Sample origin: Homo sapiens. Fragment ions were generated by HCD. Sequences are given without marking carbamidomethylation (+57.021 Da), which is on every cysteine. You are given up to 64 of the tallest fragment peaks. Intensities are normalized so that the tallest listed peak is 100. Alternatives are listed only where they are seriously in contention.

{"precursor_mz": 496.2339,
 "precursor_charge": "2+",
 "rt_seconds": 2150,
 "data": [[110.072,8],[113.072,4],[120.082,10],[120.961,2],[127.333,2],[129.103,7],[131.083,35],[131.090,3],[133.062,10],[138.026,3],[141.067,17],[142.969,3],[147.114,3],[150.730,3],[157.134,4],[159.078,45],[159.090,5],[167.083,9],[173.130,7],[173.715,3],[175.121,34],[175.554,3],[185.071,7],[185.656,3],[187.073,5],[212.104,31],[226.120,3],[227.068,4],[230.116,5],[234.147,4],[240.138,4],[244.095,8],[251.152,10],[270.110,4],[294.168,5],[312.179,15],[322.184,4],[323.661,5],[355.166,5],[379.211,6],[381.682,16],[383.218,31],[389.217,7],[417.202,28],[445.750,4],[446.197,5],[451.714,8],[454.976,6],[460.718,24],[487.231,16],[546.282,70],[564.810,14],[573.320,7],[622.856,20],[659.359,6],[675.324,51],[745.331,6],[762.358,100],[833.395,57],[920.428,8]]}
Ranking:
* ASASEYAHR [99%]
Molecular formula: C41H62N14O15 | Calculated mass: 990.4519 Da | Precursor mass error: +1.3 ppm | Intensity explained: 74% | From protein: Perilipin-3 (PLIN3, O60664) | Neutral mass: 990.453 Da | Stretches of unproven order: none
Peak labels: [(762.358, "y6"), (546.282, "y4"), (833.395, "y7"), (675.324, "y5"), (159.078, "b2"), (131.083, "a2"), (175.121, "y1"), (383.218, "y3"), (212.104, "b3-H2O"), (417.202, "y7(2+)"), (460.718, "y8(2+)"), (141.067, "b2-H2O"), (381.682, "y6(2+)"), (487.231, "precursor-H2O(2+)"), (312.179, "y2"), (920.428, "y8"), (110.072, "imm(H)"), (451.714, "y8-H2O(2+)"), (745.331, "y6-NH3"), (446.197, "b5"), (230.116, "b3"), (294.168, "y2-H2O")]